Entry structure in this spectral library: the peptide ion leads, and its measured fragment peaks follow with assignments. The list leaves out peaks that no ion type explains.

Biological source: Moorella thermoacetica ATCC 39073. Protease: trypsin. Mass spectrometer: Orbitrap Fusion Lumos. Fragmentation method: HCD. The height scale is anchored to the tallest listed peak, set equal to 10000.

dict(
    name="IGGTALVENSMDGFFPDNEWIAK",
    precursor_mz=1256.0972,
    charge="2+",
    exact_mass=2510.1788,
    Mz=[147.113, 157.134, 159.091, 185.129, 198.087, 216.097, 218.150, 228.135, 244.092, 286.175, 287.135, 311.173, 327.131, 329.181, 331.234, 372.225, 382.209, 400.220, 430.171, 456.174, 485.310, 495.293, 513.305, 517.314, 594.362, 612.372, 642.253, 646.356, 755.335, 760.401, 875.426, 955.453, 972.480, 1119.544, 1323.635, 1438.666, 1656.752],
    RelativeIntensity=[1027, 755, 1068, 938, 759, 738, 2180, 774, 714, 740, 3025, 1624, 1265, 821, 1384, 2388, 4109, 5913, 837, 3691, 1405, 1914, 1570, 2708, 1007, 747, 3291, 1034, 2318, 2793, 945, 1160, 10000, 2974, 2091, 1427, 947],
    annotation=["y1", "AL-CO internal", "Imm-W", "AL internal", "GGT-H2O internal", "GGT internal", "y2", "b3", "EN internal", "TAL internal", "GGTA internal", "b4-H2O", "PDN internal", "b4", "y3", "a5", "b5-H2O", "b5", "NEW internal", "PDNE internal", "a6", "b6-H2O", "b6", "y4", "b7-H2O", "b7", "PDNEW internal", "y5", "PDNEWI internal", "y6", "y7", "y8-NH3", "y8", "y9", "y11", "y12", "y14"]
)
Assignment confidence: 0.99